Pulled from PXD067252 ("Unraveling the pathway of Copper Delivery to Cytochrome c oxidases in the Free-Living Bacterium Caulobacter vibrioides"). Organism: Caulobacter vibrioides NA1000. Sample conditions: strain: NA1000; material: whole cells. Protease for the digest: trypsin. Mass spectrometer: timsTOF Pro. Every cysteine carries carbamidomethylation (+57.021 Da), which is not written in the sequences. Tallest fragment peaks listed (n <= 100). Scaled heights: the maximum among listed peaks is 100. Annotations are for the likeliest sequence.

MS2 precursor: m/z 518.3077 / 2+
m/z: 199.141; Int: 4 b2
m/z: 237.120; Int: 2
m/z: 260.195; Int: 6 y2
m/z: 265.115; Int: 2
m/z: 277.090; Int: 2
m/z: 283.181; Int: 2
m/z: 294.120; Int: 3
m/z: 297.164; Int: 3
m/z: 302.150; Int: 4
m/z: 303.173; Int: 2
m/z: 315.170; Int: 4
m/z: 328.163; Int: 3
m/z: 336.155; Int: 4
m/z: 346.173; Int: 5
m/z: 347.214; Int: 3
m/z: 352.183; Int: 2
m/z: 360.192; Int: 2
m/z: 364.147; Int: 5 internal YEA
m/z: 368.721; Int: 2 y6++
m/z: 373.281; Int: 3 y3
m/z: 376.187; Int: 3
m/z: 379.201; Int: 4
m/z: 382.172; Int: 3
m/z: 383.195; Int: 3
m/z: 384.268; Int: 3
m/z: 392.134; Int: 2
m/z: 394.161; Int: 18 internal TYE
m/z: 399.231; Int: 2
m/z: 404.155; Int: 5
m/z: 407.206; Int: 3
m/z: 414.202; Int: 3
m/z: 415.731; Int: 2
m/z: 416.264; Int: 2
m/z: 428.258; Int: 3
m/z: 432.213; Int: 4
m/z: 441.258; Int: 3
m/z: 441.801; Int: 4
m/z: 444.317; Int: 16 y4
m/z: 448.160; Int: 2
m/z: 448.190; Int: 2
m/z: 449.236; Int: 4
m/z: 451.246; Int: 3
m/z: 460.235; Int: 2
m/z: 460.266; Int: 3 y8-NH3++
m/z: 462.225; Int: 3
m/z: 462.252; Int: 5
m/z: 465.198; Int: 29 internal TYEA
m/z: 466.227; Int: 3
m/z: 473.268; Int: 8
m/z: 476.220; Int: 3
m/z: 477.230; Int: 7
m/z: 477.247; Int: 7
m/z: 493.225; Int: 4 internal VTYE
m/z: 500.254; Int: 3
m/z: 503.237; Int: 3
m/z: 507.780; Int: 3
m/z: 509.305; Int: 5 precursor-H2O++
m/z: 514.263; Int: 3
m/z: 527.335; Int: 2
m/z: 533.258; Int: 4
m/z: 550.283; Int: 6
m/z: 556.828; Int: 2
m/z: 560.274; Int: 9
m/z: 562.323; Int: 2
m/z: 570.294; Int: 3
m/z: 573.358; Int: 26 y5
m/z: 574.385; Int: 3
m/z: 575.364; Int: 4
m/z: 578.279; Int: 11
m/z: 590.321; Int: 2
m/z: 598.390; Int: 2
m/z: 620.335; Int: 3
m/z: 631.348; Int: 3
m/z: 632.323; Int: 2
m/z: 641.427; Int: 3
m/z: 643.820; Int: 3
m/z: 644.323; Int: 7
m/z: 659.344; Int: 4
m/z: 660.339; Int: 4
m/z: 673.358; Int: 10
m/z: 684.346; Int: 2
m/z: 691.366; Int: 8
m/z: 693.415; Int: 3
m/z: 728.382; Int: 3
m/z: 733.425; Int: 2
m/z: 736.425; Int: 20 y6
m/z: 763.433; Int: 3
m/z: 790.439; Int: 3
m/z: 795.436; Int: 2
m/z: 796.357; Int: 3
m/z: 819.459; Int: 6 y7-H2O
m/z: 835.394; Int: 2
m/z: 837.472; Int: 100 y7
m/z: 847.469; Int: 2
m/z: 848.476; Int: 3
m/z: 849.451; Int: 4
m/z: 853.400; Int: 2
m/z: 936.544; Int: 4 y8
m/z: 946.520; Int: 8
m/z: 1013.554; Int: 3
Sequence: VVTYEALLK
Certainty: 99%
PTMs: none | Formula: C49H82N10O14 | Mass error: -0.3 ppm | Intensity explained: 46% | Bond coverage: 7 of 8 | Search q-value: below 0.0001 | Protein: Peptide methionine sulfoxide reductase MsrA 1 (msrA1, Q9A9I6) | Residues: 107-115